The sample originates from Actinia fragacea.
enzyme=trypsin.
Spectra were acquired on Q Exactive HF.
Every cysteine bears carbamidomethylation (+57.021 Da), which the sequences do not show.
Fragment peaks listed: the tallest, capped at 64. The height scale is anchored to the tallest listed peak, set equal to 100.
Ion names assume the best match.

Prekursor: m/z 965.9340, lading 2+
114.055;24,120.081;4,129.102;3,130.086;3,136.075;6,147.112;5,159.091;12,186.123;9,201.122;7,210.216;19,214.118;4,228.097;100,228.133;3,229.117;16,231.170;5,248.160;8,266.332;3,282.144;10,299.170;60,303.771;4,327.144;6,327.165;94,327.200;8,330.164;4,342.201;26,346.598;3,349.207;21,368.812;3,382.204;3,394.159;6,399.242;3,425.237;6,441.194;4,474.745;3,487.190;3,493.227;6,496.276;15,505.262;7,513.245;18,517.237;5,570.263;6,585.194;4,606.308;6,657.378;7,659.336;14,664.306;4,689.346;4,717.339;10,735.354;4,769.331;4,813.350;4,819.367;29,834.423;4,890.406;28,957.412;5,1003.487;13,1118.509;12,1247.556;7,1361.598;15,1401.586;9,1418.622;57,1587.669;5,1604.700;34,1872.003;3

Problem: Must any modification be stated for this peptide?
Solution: Modified: yes (acetylation on the N-terminus).

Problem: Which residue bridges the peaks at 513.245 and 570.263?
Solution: The difference is 57.018, which corresponds to glycine (G), residue mass 57.021.

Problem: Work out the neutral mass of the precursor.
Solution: Take the m/z, subtract 1.00728, multiply what remains by 2, and you get 1929.853 Da.

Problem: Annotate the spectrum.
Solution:
147.112 y1
248.160 y2
349.207 y3
496.276 y4
659.336 y5
819.367 y6
890.406 y7
1003.487 y8
1118.509 y9
1247.556 y10
1361.598 y11
1418.622 y12
1604.700 y13
114.055 b1
228.097 b2
327.165 b3
513.245 b4
570.263 b5
813.350 b7
129.102 y1-H2O
130.086 y1-NH3
1401.586 y12-NH3
1587.669 y13-NH3
299.170 a3
957.412 precursor-NH3²⁺
186.123 int NV-CO
201.122 int DL-CO
214.118 int NV
229.117 int DL
487.190 int WGNE
120.081 imm(F)
136.075 imm(Y)
159.091 imm(W)

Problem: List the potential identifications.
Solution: (ac)-ANVWGNEDLACYFTTK (confident, 99%)

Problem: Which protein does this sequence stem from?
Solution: DnaJ homolog subfamily C member 13-like (LOC116306212, A0A6P8IY77, Actinia tenebrosa), residues 2 to 17.

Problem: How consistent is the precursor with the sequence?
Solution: A theoretical m/z of 965.9356 puts the error at -1.7 ppm.